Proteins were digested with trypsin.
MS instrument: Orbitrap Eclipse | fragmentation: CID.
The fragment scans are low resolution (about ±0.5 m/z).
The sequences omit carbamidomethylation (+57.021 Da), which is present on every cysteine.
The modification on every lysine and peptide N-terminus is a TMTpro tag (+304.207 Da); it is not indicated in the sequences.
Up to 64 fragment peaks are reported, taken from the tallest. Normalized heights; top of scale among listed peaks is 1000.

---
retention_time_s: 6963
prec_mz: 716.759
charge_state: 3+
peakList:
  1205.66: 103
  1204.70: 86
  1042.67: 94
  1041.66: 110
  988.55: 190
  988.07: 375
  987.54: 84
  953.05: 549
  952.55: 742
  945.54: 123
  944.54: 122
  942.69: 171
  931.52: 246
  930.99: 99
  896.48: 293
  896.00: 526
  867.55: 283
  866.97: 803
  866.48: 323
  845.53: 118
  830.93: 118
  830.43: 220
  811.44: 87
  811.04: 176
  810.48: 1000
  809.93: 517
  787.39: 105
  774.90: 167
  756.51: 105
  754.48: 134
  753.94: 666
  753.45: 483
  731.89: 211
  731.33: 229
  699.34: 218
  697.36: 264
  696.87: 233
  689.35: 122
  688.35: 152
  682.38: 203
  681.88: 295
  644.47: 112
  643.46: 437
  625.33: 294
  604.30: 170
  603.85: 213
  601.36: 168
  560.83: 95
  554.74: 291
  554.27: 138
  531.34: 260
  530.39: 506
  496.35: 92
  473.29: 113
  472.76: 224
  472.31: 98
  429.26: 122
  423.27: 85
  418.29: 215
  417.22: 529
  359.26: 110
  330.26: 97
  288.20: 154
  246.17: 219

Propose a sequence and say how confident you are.
VAAIADVYVDALLLELR (high, 99%)

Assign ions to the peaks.
288.20 [y2+ +LR] | 417.22 [y3+ +E] | 530.39 [y4+ +L] | 643.46 [y5+ +L] | 756.51 [y6+ +L] | 942.69 [y8+ +DA] | 1041.66 [y9+ +V] | 1204.70 [y10+ +Y] | 845.53 [b6+] | 944.54 [b7+ +V] | 554.74 [b8++ +Y] | 603.85 [b9++ +V] | 696.87 [b11++ +DA] | 753.45 [b12++ +L] | 809.93 [b13++ +L] | 866.97 [b14++ +L] | 931.52 [b15++ +E] | 988.07 [b16++ +L] | 644.47 [y5+ isotope]

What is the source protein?
Putative DNA-binding protein (KY5_7737, A0A291QMU8), residues 437 to 453.

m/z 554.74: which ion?
Identity of m/z 554.74: b8++ - the first 8 residues (VAAIADVY), charge 2+.